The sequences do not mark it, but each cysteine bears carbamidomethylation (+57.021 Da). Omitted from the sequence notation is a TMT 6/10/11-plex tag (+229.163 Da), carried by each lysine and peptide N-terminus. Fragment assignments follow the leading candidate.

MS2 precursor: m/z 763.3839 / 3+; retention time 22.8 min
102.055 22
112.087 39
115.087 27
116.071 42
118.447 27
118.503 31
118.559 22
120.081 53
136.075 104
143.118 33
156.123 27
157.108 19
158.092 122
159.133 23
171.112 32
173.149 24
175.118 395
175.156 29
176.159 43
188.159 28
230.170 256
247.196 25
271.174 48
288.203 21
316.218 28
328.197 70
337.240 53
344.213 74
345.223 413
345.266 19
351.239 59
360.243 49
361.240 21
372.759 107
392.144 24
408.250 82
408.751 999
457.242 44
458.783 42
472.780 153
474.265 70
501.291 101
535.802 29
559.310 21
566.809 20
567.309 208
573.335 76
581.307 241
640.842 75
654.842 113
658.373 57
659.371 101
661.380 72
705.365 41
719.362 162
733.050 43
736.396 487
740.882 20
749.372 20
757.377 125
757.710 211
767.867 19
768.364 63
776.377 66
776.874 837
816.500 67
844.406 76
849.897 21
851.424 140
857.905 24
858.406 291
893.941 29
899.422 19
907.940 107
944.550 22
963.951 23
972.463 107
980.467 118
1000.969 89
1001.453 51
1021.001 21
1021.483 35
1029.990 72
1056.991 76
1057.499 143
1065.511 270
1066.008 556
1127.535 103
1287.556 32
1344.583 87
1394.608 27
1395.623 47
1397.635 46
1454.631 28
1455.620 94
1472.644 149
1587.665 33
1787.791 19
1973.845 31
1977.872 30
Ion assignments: y1 = 175.118, y2 = 288.203, y3 = 345.223, y4 = 474.265, y5 = 573.335, y6 = 736.396, y7 = 851.424, y8 = 980.467, y9 = 1127.535, y10 = 1287.556, y11 = 1344.583, y12 = 1472.644, y13 = 1587.665, b1 = 344.213, b2++ = 351.239, b3 = 816.500, b3++ = 408.751, b4 = 944.550, b4++ = 472.780, b5++ = 501.291, b6++ = 581.307, b7++ = 654.842, b8++ = 719.362, b9++ = 776.874, b10++ = 858.406, b11++ = 907.940, b12++ = 972.463, b13++ = 1000.969, y1-H2O = 157.108, y1-NH3 = 158.092, y2-NH3 = 271.174, y3-NH3 = 328.197, y4-NH3 = 457.242, y12-H2O = 1454.631, y12-NH3 = 1455.620, b9-H2O++ = 767.867, b9-NH3++ = 768.364, b10-NH3++ = 849.897, b11-NH3++ = 899.422, b12-NH3++ = 963.951, a1 = 316.218, parent-H2O+++ = 757.377, parent-NH3+++ = 757.710, internal GL-CO = 143.118, internal GL = 171.112, internal FED = 392.144, internal KDQG = 658.373, imm. E = 102.055, imm. R-NH3 = 112.087, imm. F = 120.081, imm. Y = 136.075, cleaved tag = 230.170
Peptide: NKDQGCFEDYVEGLR
Confidence: almost certain
PTMs: only the fixed ones
Chemical formula: C93[13C]8H156N24[15N]2O32S
Theoretical neutral mass: 2287.1309 Da
Precursor mass error: -0.4 ppm
Bond coverage: 14 of 14
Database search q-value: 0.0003
From protein: Myosin light polypeptide 6 (MYL6, P02607)
Protein positions: 80-94
Species: Gallus gallus
Order not shown by the fragments: none

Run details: The sample was taken from Gallus gallus. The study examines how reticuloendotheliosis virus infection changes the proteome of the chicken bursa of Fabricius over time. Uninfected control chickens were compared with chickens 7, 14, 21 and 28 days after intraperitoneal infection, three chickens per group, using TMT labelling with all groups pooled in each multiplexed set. Bursa ground in liquid nitrogen, TCA/acetone precipitation, SDS lysis, trypsin digestion, TMT labelling and pooling, high-pH reversed-phase fractionation into 6 fractions; nanoLC (EASY-nLC 1000) Q Exactive Plus DDA. The sample: strain: specific-pathogen-free chicken; material: bursa of Fabricius; fraction: 8. Peptides were generated by digestion with trypsin. Mass spectrometer: Q Exactive Plus. Fragmentation method: HCD.